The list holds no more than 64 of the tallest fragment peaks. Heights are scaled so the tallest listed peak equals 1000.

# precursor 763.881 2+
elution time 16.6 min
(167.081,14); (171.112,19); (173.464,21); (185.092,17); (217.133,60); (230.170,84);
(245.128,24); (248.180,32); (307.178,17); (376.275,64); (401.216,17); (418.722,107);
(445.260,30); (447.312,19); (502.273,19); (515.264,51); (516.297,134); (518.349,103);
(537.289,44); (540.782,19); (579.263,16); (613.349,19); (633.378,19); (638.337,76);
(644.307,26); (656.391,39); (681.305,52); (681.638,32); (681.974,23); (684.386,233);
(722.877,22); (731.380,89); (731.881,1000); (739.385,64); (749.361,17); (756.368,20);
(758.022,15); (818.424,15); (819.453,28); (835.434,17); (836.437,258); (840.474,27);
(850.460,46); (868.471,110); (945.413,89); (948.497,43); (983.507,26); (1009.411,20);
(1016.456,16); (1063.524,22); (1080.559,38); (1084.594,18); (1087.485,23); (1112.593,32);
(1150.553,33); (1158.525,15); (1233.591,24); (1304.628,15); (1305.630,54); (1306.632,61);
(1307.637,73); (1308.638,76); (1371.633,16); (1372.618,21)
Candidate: (+229.16)-M(+15.99)SDEWDAAK(+229.16), probability 0.90
Monoisotopic mass: 1525.7488 Da
Bonds covered: 8 of 8
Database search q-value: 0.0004
Source protein: Uncharacterized protein (CTHT_0033870, G0S5W5)
Residues: 54-62
Organism: Chaetomium thermophilum
Precursor neutral mass: 1525.747 Da
Explained peaks:
m/z 376.28: y1
m/z 447.31: y2
m/z 518.35: y3
m/z 633.38: y4
m/z 819.45: y5
m/z 948.50: y6
m/z 1063.52: y7
m/z 1150.55: y8
m/z 579.26: b3
m/z 1009.41: b6
m/z 515.26: b3-CH4SO
m/z 644.31: b4-CH4SO
m/z 945.41: b6-CH4SO
m/z 1016.46: b7-CH4SO
m/z 1087.49: b8-CH4SO
m/z 731.88: prec-CH4SO²⁺
m/z 230.17: cleaved tag

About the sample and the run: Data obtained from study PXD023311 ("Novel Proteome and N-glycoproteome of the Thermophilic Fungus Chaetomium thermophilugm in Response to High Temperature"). The sample derives from Thermochaetoides thermophila. Conditions of this sample: strain: CGMCC 3.17990; material: mycelium; medium: CCM medium; time: 3 days growth; temperature: 30, 50 and 55 °C mixed in one TMT set; fraction: 2. The peptides result from digestion with trypsin. Acquisition: HCD on Q Exactive Plus.